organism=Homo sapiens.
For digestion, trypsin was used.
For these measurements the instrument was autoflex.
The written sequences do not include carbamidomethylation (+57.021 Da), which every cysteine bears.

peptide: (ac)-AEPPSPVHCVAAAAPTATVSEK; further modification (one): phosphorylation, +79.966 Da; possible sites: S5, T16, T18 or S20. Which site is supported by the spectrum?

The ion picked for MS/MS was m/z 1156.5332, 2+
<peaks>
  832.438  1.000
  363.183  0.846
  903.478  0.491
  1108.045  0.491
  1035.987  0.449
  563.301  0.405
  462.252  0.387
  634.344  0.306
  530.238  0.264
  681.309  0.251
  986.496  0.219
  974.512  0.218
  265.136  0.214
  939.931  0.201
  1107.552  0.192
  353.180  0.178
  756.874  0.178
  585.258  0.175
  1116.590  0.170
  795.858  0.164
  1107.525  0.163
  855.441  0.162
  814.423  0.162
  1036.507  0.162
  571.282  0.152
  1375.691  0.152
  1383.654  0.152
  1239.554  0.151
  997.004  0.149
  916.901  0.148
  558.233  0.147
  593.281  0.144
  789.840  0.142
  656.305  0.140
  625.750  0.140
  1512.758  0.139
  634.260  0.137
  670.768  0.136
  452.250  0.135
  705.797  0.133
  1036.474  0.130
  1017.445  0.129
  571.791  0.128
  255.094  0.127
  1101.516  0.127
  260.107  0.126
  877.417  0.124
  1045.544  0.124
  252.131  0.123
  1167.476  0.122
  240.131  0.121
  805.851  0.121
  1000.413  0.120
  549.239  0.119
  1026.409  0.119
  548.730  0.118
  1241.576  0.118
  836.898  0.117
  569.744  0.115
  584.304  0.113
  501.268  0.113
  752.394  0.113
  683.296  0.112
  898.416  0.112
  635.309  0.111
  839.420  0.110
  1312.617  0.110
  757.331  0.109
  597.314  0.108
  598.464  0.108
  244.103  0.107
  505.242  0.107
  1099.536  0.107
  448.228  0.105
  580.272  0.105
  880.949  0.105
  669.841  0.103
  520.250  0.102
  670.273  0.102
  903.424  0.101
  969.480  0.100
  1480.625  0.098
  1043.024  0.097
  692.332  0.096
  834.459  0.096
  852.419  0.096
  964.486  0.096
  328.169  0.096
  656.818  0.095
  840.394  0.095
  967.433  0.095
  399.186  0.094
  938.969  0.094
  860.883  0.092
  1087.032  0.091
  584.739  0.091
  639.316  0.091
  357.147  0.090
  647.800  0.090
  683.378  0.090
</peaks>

The modification is on S5: (ac)-AEPPS(ph)PVHCVAAAAPTATVSEK. For y(8) at 832.438, y(9) at 903.478 and y(10) at 974.512, S5 gives a match and placement on T16 gives none. Putting the modification on S5 matches y(5) at 563.301, y(8) at 832.438 and y(9) at 903.478; putting it on T18 does not. A fit to y(3) at 363.183, y(8) at 832.438 and y(9) at 903.478 is obtained with S5 and not with S20.

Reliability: 0.99
Assigned peaks:
  363.183 y(3)
  462.252 y(4)
  558.233 internal PPS(ph)PV
  563.301 y(5)
  593.281 internal PVHCV
  634.260 b(11)++
  634.344 y(6)
  656.305 b(13)-H3PO4++
  756.874 y(15)++
  814.423 y(8)-H2O
  832.438 y(8)
  903.478 y(9)
  916.901 b(18)-H2O++
  974.512 y(10)
  986.496 y(20)-H3PO4++
  1045.544 y(11)
  1107.552 p-H3PO4++
  1108.045 p-H3PO4++ iso1
  1116.590 y(12)
  1375.691 y(14)
  1480.625 b(14)
  1512.758 y(15)